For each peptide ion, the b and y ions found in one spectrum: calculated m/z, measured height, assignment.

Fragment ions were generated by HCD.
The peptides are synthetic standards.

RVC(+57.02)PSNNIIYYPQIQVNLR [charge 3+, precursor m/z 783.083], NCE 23
(1406.779, 10) (y11)
(1380.673, 19) (b11)
(1293.695, 27) (y10)
(1217.609, 22) (b10)
(1130.632, 20) (y9)
(1054.546, 30) (b9)
(973.501, 1) (b16++)
(967.568, 100) (y8)
(941.462, 28) (b8)
(923.967, 1) (b15++)
(870.516, 5) (y7)
(859.938, 3) (b14++)
(828.378, 21) (b7)
(803.396, 1) (b13++)
(742.457, 7) (y6)
(739.366, 1) (b12++)
(714.335, 2) (b6)
(703.893, 3) (y11++)
(690.840, 16) (b11++)
(647.351, 4) (y10++)
(629.373, 9) (y5)
(609.308, 32) (b10++)
(600.292, 2) (b5)
(565.819, 19) (y9++)
(527.777, 27) (b9++)
(501.314, 5) (y4)
(484.288, 57) (y8++)
(471.235, 32) (b8++)
(416.207, 6) (b3)
(414.693, 11) (b7++)
(402.246, 4) (y3)
(288.203, 2) (y2)
(175.119, 1) (y1)

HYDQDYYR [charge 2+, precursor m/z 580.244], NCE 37
(1022.421, 100) (y7)
(859.358, 82) (y6)
(822.305, 4) (b6)
(744.331, 74) (y5)
(659.242, 15) (b5)
(616.273, 10) (y4)
(544.215, 3) (b4)
(501.246, 83) (y3)
(416.156, 8) (b3)
(338.182, 10) (y2)
(301.130, 58) (b2)
(175.119, 44) (y1)

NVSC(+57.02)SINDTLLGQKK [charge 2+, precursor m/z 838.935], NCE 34
(1463.752, 73) (y13)
(1376.720, 25) (y12)
(1216.690, 63) (y11)
(1016.573, 90) (y9)
(686.456, 29) (y6)
(573.372, 40) (y5)
(460.288, 85) (y4)
(275.208, 30) (y2)
(214.119, 100) (b2)
(147.113, 91) (y1)

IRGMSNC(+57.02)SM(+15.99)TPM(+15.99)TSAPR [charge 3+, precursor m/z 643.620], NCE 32
(1154.475, 18) (b10)
(1110.492, 6) (y10)
(1053.427, 16) (b9)
(1023.460, 8) (y9)
(906.392, 19) (b8)
(876.424, 29) (y8)
(819.360, 14) (b7)
(775.377, 100) (y7)
(678.324, 14) (y6)
(659.329, 28) (b6)
(577.741, 5) (b10++)
(531.289, 45) (y5)
(453.700, 5) (b8++)
(438.716, 17) (y8++)
(430.241, 23) (y4)
(388.192, 91) (y7++)
(343.209, 10) (y3)
(272.172, 17) (y2)
(270.192, 7) (b2)
(175.119, 14) (y1)